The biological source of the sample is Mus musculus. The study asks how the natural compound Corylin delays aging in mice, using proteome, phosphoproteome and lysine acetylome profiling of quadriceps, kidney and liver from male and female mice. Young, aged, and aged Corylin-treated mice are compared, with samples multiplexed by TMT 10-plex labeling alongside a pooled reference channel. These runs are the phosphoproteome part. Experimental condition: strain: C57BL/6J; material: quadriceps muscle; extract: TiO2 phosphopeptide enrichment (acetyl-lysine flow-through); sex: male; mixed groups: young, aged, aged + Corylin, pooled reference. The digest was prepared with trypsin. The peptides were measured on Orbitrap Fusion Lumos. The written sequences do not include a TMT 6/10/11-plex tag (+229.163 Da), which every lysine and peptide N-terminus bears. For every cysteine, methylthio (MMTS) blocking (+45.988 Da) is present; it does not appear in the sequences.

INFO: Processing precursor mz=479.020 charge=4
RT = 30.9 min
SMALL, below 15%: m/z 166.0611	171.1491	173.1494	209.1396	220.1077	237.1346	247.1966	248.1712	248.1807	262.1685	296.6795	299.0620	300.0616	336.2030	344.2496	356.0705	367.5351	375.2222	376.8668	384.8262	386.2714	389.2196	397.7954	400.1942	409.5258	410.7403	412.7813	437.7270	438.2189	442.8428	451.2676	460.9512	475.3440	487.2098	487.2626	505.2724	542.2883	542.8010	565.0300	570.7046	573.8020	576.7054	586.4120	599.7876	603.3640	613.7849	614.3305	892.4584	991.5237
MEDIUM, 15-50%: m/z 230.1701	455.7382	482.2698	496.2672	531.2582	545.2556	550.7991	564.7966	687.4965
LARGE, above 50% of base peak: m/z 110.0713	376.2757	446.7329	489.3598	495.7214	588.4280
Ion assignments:
376.2757 y1
489.3598 y2
588.4280 y3
687.4965 y4
344.2496 y4 2+
412.7813 y5 2+
386.2714 b1
262.1685 b2 2+
495.7214 b6 2+
545.2556 b7 2+
613.7849 b8 2+
409.5258 b8 3+
603.3640 y9-H2O 2+
296.6795 b3-H3PO4 2+
389.2196 b5-H3PO4 2+
892.4584 b6-H3PO4
446.7329 b6-H3PO4 2+
487.2098 b6-NH3 2+
991.5237 b7-H3PO4
496.2672 b7-H3PO4 2+
564.7966 b8-H3PO4 2+
614.3305 b9-H3PO4 2+
209.1396 internal VH-CO
237.1346 internal VH
336.2030 internal VHV
110.0713 imm H
230.1701 cleaved tag
Likeliest peptide: RHS[Phospho]GQDVHVVLK
Chance of being right: 99%
Also possible: none found
PTMs: phosphorylation on S3
Calculated monoisotopic mass: 1912.0450 Da
Intensity explained: 72%
Backbone bonds with an ion: 8 of 11
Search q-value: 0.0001
Protein's organism: Mus musculus
Order taken from the database: S3-D6